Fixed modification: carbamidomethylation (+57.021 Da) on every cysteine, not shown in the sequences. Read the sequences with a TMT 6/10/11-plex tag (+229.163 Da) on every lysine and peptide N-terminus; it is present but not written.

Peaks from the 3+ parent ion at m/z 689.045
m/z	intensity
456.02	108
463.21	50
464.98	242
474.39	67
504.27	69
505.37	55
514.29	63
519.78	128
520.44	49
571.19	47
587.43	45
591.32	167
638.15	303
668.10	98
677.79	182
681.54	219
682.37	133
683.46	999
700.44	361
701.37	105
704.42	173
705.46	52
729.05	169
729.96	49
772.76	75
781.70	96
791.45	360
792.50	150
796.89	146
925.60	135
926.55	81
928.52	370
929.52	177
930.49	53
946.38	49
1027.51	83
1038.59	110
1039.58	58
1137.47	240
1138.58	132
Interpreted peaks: {"y4": 504.27, "y5 +S": 591.32, "y6 +L": 704.42, "y7 +S": 791.45, "y8 +H": 928.52, "y8 2+": 464.98, "y9 +V": 1027.51, "y9 2+": 514.29, "y10 2+ +L": 571.19, "y14 2+": 796.89, "b2 +ED": 474.39, "b3 +I": 587.43, "b4 +L": 700.44, "b6 +PQ": 925.60, "b7 +L": 1038.59, "b9 2+ +VH": 638.15, "b10 2+ +S": 681.54, "b12 2+ +LS": 781.70, "b11-H2O 2+": 729.05, "y12 3+ or y8-H2O 2+": 456.02, "b4 iso1": 701.37, "y6 iso1": 705.46, "y7 iso1": 792.50, "b6 iso1": 926.55, "y8 iso1": 929.52, "b7 iso1": 1039.58}
What it could be:
1. EDILPQLVHSLSSQNR: 99%
Modified residues: only the fixed ones
Chemical formula: C86[13C]4H150N25[15N]O29
Theoretical neutral mass: 2064.1167 Da
Share of listed intensity explained: 63%
Cleavages seen: 10 of 15
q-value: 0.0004
Taxon: Sparus aurata
Observed mass: 2064.113 Da
Stretches of unproven order: E1-D2, P5-Q6, S13-R16

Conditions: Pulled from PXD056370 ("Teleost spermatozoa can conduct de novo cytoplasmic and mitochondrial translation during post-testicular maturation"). The sample was taken from Sparus aurata. Digest: trypsin. Fragmentation was carried out by CID. Fragment m/z values are accurate only to about 0.5.